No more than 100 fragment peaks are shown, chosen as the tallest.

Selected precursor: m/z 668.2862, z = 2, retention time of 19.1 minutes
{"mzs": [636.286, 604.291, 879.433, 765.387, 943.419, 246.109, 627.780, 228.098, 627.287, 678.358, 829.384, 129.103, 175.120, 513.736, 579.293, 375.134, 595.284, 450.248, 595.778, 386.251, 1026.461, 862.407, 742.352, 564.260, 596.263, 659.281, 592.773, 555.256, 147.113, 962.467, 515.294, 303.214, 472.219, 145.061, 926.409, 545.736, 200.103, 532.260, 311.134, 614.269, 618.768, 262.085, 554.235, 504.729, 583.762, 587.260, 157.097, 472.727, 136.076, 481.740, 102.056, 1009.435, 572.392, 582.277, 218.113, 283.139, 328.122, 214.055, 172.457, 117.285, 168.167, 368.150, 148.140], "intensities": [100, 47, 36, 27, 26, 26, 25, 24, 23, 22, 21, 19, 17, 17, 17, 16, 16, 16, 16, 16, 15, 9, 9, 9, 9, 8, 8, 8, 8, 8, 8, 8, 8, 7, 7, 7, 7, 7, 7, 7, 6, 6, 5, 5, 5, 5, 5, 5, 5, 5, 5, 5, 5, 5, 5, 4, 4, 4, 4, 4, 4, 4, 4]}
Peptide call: SGTM[+15.9949]NSYEM[+15.9949]RK (0.99)
Elemental formula: C52H86N16O21S2
Precursor error: -1.2 ppm
From protein: Calpain-2 catalytic subunit (CAPN2, P17655)
Location: 619-629
Organism: Homo sapiens
Residues the ladder does not order: S1-G2
Fragment ions: {"imm(E)": 102.056, "y1-H2O": 129.103, "imm(Y)": 136.076, "b2": 145.061, "y1": 147.113, "a3": 218.113, "b3-H2O": 228.098, "b3": 246.109, "y2": 303.214, "b4-H2O": 375.134, "y3-CH4SO": 386.251, "y3": 450.248, "y7++": 472.219, "y8-CH4SO++": 513.736, "y4-CH4SO": 515.294, "y8++": 545.736, "y9-CH4SO++": 564.260, "y4": 579.293, "y9-H2O++": 587.260, "y9++": 596.263, "precursor-CH4SO++": 636.286, "precursor-H2O++": 659.281, "y5-CH4SO": 678.358, "y5": 742.352, "y6-CH4SO": 765.387, "y6": 829.384, "y7-CH4SO": 879.433, "y7-NH3": 926.409, "y7": 943.419, "y8-CH4SO": 1026.461}

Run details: The sample under study is from Homo sapiens. Sample conditions: run type: fraction series; material: kidney cortex biopsy, pooled; fraction: gel slice 10. The sample was digested using trypsin. The experiment used Q Exactive HF as its mass spectrometer.